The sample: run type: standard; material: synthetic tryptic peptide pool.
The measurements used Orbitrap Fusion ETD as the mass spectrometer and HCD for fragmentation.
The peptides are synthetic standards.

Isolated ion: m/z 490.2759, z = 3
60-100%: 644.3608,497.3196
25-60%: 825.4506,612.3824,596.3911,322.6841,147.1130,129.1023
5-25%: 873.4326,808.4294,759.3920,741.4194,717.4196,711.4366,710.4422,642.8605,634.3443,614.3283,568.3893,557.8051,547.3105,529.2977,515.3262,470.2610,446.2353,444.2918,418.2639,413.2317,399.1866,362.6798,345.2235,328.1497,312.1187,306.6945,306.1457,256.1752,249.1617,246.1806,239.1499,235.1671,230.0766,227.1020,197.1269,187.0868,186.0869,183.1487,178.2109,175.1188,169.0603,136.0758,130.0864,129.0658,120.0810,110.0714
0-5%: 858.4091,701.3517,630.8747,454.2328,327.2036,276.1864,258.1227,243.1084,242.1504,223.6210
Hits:
1. VRLQVNDPETAVK (secure)
Modifications: none; Monoisotopic mass: 1467.8045 Da; Error: +0.9 ppm; Backbone bonds with an ion: 9 of 12; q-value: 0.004; Peptide ends: one end was not made by the enzyme; Stretches of unproven order: V1-R2, L3-Q4, T10-A11
Peaks accounted for: {"b2-17(2+)": 120.0810, "y1-18": 129.1023, "y1-17": 130.0864, "y1": 147.1130, "int. PE": 227.1020, "int. ND": 230.0766, "b2-17": 239.1499, "int. LQ": 242.1504, "y2": 246.1806, "b4(2+)": 249.1617, "b2": 256.1752, "y6(2+)": 322.6841, "int. PET": 328.1497, "int. PETA": 399.1866, "b7(2+)": 413.2317, "y4": 418.2639, "b4": 497.3196, "y5-18": 529.2977, "y5": 547.3105, "a5": 568.3893, "b5": 596.3911, "y6": 644.3608, "b6": 710.4422, "b6 iso1": 711.4366, "y7": 759.3920, "b7-17": 808.4294, "b7": 825.4506, "y8": 873.4326}